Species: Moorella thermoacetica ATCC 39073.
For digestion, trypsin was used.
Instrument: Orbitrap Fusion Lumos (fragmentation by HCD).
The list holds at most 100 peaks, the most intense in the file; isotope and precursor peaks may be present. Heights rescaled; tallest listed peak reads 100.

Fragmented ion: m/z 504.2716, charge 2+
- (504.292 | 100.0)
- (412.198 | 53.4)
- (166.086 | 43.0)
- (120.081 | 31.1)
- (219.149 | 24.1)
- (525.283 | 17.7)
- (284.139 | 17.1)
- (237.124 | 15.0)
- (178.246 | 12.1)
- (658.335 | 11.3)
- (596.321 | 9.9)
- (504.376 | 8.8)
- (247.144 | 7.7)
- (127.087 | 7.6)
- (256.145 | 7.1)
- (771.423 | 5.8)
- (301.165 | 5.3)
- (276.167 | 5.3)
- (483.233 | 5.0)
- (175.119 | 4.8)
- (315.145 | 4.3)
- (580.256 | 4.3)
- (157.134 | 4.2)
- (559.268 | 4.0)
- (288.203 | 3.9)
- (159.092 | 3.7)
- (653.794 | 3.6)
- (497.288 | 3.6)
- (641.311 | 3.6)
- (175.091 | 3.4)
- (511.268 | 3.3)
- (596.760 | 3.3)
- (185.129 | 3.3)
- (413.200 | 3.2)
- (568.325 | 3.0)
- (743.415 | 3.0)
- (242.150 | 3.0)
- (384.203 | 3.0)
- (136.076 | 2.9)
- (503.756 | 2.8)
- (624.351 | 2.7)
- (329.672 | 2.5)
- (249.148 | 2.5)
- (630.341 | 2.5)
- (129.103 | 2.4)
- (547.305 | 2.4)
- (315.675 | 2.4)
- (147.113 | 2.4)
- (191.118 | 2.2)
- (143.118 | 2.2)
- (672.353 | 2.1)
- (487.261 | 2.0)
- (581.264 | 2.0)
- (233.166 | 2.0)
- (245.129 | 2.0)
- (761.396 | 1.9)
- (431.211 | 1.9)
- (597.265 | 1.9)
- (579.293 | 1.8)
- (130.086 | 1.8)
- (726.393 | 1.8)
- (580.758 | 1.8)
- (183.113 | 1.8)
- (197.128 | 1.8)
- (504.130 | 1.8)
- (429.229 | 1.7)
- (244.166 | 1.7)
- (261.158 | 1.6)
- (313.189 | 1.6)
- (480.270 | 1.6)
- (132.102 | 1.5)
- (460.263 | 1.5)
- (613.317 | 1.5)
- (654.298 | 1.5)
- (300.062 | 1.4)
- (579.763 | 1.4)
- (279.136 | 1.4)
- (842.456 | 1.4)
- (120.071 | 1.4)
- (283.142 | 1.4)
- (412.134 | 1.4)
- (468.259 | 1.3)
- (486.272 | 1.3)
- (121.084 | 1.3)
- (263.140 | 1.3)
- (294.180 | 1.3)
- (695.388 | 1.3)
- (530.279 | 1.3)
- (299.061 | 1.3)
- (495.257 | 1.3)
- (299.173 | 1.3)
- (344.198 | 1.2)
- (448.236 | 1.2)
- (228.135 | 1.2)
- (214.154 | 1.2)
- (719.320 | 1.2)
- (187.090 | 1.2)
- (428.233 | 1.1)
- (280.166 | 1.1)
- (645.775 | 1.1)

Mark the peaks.
166.086: y1 +F, 237.124: y2 +A, 761.396: y6, 247.144: b2 +VF, 344.198: b3 +P, 530.279: b4 +W, 658.335: b5 +Q, 771.423: b6 +I, 842.456: b7 +A, 641.311: b5-NH3, 219.149: a2, 630.341: a5, 313.189: int QIA, 412.198: int PWQ, 431.211: int FPW, 525.283: int PWQI, 559.268: int FPWQ, 596.321: int PWQIA, 120.081: Imm-F, 159.092: Imm-W, 121.084: Imm-F iso1, 413.200: int PWQ iso1

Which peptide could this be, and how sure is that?
VFPWQIAF (confidence 95%)

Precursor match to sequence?
The computed m/z is 504.2711; the error is therefore +1.0 ppm.

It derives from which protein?
Aspartate-semialdehyde dehydrogenase (asd, Q2RJK9), residues 184 to 191 (not unique: other genes encoding it, 1).

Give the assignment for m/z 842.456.
That peak, m/z 842.456, is b7: the first 7 residues (VFPWQIA), charge 1+.